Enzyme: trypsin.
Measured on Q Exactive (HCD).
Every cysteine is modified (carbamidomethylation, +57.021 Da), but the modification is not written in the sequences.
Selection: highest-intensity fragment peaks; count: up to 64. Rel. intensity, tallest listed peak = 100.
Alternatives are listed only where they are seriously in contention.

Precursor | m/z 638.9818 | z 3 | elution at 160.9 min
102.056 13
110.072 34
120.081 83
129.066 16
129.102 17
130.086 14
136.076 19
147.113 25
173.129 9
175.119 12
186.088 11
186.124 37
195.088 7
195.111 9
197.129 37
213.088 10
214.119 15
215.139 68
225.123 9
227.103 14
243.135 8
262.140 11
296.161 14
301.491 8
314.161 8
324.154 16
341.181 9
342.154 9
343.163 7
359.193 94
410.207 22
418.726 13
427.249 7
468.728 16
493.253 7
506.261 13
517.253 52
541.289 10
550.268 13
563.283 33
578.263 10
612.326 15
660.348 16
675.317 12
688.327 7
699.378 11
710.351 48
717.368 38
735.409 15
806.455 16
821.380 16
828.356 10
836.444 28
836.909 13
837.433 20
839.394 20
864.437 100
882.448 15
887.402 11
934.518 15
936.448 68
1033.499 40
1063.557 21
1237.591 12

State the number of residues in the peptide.
17 residues.

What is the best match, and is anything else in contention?
#1 EIANLHGFPPEFGFPDK, probability 99%

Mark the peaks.
102.056 = a1, 110.072 = H immonium, 120.081 = F immonium, 129.102 = y1-H2O, 130.086 = y1-NH3, 147.113 = y1, 186.088 = int. AN, 195.088 = int. HG, 213.088 = int. PD, 215.139 = a2, 225.123 = b2-H2O, 227.103 = int. PE, 243.135 = b2, 262.140 = y2, 296.161 = b3-H2O, 324.154 = int. PPE, 341.181 = y3-H2O, 342.154 = int. HGF, 359.193 = y3, 410.207 = b4-H2O, 468.728 = y8²⁺, 506.261 = y4, 517.253 = y9²⁺, 563.283 = y5, 578.263 = int. PEFGF, 660.348 = b6-H2O, 675.317 = int. PPEFGF, 710.351 = y6, 717.368 = b7-H2O, 821.380 = y7-H2O, 836.909 = y15²⁺, 839.394 = y7, 864.437 = b8-H2O, 882.448 = b8, 936.448 = y8, 1033.499 = y9, 1237.591 = y11